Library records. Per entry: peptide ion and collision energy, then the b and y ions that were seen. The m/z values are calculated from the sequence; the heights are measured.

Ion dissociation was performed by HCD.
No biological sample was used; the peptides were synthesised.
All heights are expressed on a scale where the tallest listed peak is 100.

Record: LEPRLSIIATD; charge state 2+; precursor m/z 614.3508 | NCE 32
[134.045,10] y1+
[235.092,89] y2+
[243.134,25] b2+
[306.130,10] y3+
[348.706,3] b6++
[405.248,9] b7++
[419.214,3] y4+
[461.790,5] b8++
[496.288,2] b4+
[497.308,3] b9++
[547.832,3] b10++
[609.372,3] b5+
[696.404,17] b6+
[809.488,100] b7+
[922.572,92] b8+
[985.568,50] y9+
[993.609,100] b9+

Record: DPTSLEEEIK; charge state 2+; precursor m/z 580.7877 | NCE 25
[147.113,18] y1+
[213.087,35] b2+
[260.197,22] y2+
[314.135,39] b3+
[380.708,3] y6++
[389.239,7] y3+
[401.167,12] b4+
[424.224,2] y7++
[474.748,18] y8++
[514.251,6] b5+
[518.282,16] y4+
[523.274,59] y9++
[643.293,7] b6+
[647.325,57] y5+
[760.409,56] y6+
[772.336,4] b7+
[847.441,100] y7+
[901.379,10] b8+
[948.488,72] y8+
[1014.463,5] b9+
[1045.541,4] y9+

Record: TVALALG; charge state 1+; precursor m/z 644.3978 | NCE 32
[189.123,16] y2+
[201.123,47] b2+
[260.160,5] y3+
[272.160,100] b3+
[385.245,35] b4+
[456.282,27] b5+
[569.366,4] b6+

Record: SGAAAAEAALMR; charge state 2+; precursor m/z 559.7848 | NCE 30
[145.061,19] b2+
[175.119,15] y1+
[216.098,67] b3+
[287.135,34] b4+
[306.159,7] y2+
[358.172,23] b5+
[381.202,2] y7++
[419.243,10] y3+
[429.209,8] b6+
[452.239,1] y9++
[490.281,19] y4+
[558.252,3] b7+
[561.318,40] y5+
[629.289,2] b8+
[690.360,55] y6+
[761.397,100] y7+
[832.435,81] y8+
[903.472,33] y9+
[974.509,3] y10+
[1031.530,1] y11+

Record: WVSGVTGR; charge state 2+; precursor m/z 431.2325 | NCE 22
[286.155,22] b2+
[333.188,3] y3+
[373.187,2] b3+
[432.257,1] y4+
[489.278,10] y5+
[576.310,100] y6+
[675.378,11] y7+

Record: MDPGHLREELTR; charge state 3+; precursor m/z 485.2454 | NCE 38
[175.119,14] y1+
[247.075,7] b2+
[276.167,2] y2+
[389.251,6] y3+
[402.222,3] y6++
[458.764,13] y7++
[518.293,5] y4+
[527.294,18] y8++
[555.804,56] y9++
[604.331,100] y10++
[647.336,5] y5+
[661.844,1] y11++

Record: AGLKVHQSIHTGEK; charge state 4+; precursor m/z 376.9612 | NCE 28
[129.066,19] b2+
[147.113,27] y1+
[217.616,6] y4++
[242.150,1] b3+
[276.155,5] y2+
[286.145,17] y5++
[303.690,8] b6++
[333.177,25] y3+
[342.687,2] y6++
[346.177,5] y9+++
[357.873,6] b10+++
[367.719,10] b7++
[370.245,2] b4+
[379.200,6] y10+++
[386.203,9] y7++
[391.556,2] b11+++
[410.563,8] b12+++
[411.235,18] b8++
[421.898,36] y11+++
[434.225,54] y4+
[450.233,8] y8++
[453.577,20] b13+++
[459.593,33] y12+++
[467.777,5] b9++
[469.313,5] b5+
[478.600,100] y13+++
[518.762,62] y9++
[568.296,42] y10++
[571.283,30] y5+
[606.372,11] b6+
[615.341,4] b12++
[632.344,39] y11++
[684.367,8] y6+
[771.400,20] y7+
[821.463,2] b8+
[899.458,13] y8+
[934.547,2] b9+
[1036.517,3] y9+

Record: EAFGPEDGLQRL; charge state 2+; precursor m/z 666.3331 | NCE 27
[201.087,32] b2+
[288.203,16] y2+
[348.155,10] b3+
[405.177,8] b4+
[416.262,15] y3+
[464.248,91] y8++
[492.759,54] y9++
[529.346,4] y4+
[566.293,100] y10++
[586.367,34] y5+
[600.786,3] b11++
[601.812,6] y11++
[631.272,1] b6+
[701.394,33] y6+
[746.299,1] b7+
[830.437,12] y7+
[916.405,1] b9+
[927.489,77] y8+
[984.511,88] y9+
[1131.579,19] y10+

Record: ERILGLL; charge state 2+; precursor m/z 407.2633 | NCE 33
[132.102,58] y1+
[245.186,5] y2+
[285.174,2] b5++
[286.151,11] b2+
[399.235,5] b3+
[512.319,7] b4+
[569.341,100] b5+
[682.425,53] b6+

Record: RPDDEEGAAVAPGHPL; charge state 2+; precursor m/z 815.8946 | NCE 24
[229.155,31] y2+
[254.161,5] b2+
[366.214,4] y3+
[369.188,6] b3+
[423.235,1] y4+
[471.202,1] b9++
[484.215,4] b4+
[520.288,34] y5+
[520.736,3] b10++
[556.254,3] b11++
[591.325,9] y6+
[613.258,2] b5+
[690.393,1] y7+
[701.821,100] b14++
[742.300,3] b6+
[750.347,6] b15++
[870.359,2] b8+
[941.396,3] b9+
[1040.464,13] b10+
[1111.501,45] b11+
[1147.574,2] y12+
[1262.601,3] y13+
[1265.576,9] b13+
[1377.628,2] y14+
[1402.635,17] b14+